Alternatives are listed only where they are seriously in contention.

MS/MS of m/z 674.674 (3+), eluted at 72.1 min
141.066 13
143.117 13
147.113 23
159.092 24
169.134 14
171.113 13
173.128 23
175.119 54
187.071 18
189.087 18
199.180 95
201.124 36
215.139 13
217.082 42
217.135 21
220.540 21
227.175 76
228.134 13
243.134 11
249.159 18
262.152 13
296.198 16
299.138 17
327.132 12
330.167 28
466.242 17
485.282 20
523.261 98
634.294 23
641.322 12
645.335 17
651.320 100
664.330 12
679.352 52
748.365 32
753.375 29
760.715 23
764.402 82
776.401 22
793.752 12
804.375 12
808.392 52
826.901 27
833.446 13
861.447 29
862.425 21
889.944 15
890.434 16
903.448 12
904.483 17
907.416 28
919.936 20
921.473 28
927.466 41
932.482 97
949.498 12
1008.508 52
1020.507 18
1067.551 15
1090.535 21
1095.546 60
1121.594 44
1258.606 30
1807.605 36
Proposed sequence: LREEGYLAYYLQGGFSR (0.98)
Formula: C93H136N24O27
Matched intensity: 39%
Source protein: Dual specificity protein phosphatase 9 (DUSP9, Q99956)
Species: Homo sapiens
Observed mass: 2021.000 Da
Order taken from the database: L1-Y6, G14-F15
Annotation: 175.119 -> y1, 262.152 -> y2, 466.242 -> y4, 523.261 -> y5, 634.294 -> y6-NH3, 651.320 -> y6, 748.365 -> b6, 764.402 -> y7, 833.446 -> a7, 861.447 -> b7, 904.483 -> a8, 927.466 -> y8, 932.482 -> b8, 1067.551 -> a9, 1090.535 -> y9, 1095.546 -> b9, 1258.606 -> b10
Probably co-isolated: LILSLEGGYNLR (2+), giving 227.175 -> b2, 679.352 -> y6, 808.392 -> y7, 921.473 -> y8, 1008.508 -> y9, 1121.594 -> y10

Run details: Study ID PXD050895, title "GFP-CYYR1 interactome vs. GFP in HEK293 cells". Species of origin: Homo sapiens. Sample details: strain: HEK293; material: cell lysate; extract: GFP-Trap affinity pull-down. The digest was prepared with trypsin. The fragmentation method was HCD, and the measurements were made on Q Exactive HF-X.